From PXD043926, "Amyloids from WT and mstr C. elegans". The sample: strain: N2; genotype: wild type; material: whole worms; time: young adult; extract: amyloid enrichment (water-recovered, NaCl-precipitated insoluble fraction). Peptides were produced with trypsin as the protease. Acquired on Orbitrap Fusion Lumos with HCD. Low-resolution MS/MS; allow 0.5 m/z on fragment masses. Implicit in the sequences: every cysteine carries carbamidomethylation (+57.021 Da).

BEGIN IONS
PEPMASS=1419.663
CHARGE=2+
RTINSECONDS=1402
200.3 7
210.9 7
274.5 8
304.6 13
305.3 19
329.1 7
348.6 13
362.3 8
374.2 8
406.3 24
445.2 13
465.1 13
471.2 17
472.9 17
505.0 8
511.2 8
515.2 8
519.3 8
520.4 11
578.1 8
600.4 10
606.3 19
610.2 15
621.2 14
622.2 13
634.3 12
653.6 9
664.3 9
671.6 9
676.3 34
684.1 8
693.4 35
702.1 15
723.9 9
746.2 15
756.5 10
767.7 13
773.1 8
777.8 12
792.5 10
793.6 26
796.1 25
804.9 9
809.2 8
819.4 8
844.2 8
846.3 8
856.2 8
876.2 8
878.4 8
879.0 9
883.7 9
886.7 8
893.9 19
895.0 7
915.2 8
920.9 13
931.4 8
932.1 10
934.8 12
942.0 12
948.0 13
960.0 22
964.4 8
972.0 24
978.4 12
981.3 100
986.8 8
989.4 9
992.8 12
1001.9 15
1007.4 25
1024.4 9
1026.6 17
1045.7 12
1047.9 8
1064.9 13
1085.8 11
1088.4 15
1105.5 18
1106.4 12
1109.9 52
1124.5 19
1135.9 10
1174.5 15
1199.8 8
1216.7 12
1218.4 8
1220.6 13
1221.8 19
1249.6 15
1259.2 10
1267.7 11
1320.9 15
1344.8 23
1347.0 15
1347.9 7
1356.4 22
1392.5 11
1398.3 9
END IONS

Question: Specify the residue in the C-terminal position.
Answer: The residue is lysine (K).

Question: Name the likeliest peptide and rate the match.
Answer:
* QAEYEAADARDQANEANAQVSSLTSAK - 0.99

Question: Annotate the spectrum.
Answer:
m/z 981.3: y19++
m/z 1109.9: y22++
m/z 693.4: y7
m/z 676.3: y7-NH3
m/z 406.3: y4
m/z 305.3: y3
m/z 606.3: y6
m/z 1105.5: b10 or y11
m/z 746.2: b7-NH3 or y15++
m/z 1088.4: b10-NH3
m/z 621.2: b5
m/z 1220.6: b11
m/z 792.5: y8
m/z 653.6: y13++
m/z 664.3: a6
m/z 931.4: b9-H2O
m/z 878.4: b8
m/z 519.3: y5
m/z 329.1: b3

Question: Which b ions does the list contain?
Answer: b3, b5, b8 and b11.

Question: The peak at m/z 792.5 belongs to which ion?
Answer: The peak at m/z 792.5 is assigned to y8, which represents the last 8 residues (VSSLTSAK), charge 1+.

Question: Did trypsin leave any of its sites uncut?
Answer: The count is 1, after R10.

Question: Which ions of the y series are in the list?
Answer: y3, y4, y5, y6, y7, y8, y13, y19 and y22.